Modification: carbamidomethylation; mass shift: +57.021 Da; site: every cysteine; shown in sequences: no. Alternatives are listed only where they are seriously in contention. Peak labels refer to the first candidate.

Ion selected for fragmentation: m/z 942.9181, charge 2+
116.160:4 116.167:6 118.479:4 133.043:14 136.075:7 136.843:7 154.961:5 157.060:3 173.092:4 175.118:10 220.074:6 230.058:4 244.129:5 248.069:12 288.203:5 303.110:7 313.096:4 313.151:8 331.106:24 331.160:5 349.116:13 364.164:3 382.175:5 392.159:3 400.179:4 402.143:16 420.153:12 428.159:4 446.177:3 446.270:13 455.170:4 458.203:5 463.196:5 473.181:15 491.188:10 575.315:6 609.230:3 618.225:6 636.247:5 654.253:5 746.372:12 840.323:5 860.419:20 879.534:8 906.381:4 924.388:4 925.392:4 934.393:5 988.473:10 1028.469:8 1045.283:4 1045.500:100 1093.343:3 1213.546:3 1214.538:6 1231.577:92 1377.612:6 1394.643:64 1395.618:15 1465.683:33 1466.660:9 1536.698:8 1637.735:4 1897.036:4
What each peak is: 175.118 y1 +R | 288.203 y2 +L | 446.270 y4 +GT | 575.315 y5 +E | 746.372 y7 +GN | 860.419 y8 +N | 988.473 y9 +Q | 1045.500 y10 +G | 1231.577 y11 +W | 1394.643 y12 +Y | 1465.683 y13 +A | 1536.698 y14 +A | 1637.735 y15 +T | 248.069 b2 +CS | 349.116 b3 +T | 420.153 b4 +A | 491.188 b5 +A | 654.253 b6 +Y | 840.323 b7 +W | 1028.469 y10-NH3 | 1214.538 y11-NH3 | 1377.612 y12-NH3 | 230.058 b2-H2O | 331.106 b3-H2O | 402.143 b4-H2O | 473.181 b5-H2O | 636.247 b6-H2O | 133.043 a1 | 220.074 a2 | 392.159 a4 | 463.196 a5 | 934.393 precursor-NH3^2 | 173.092 internal TA | 244.129 internal TAA | 331.160 internal STAA | 136.075 imm Y
Top candidate: CSTAAYWGQNGNEGTLR (prob. 99%)
Formula: C78H117N25O28S; Explained intensity: 80%; Cleavages seen: 13 of 16; Residues whose order the peaks leave open: C1-S2, G11-N12, G14-T15

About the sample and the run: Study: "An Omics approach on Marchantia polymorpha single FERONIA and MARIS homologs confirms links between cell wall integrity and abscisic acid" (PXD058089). Species: Marchantia polymorpha. Conditions of this sample: run type: fraction series; material: thallus with rhizoids; pooled conditions: Tak-1, Tak-2, Mpfer-1, Mpmri-1; extract: strong cation exchange fractionation; fraction: SCX fraction 7. Proteins were cut into peptides with trypsin. Instrument = Q Exactive Plus; fragmentation = HCD.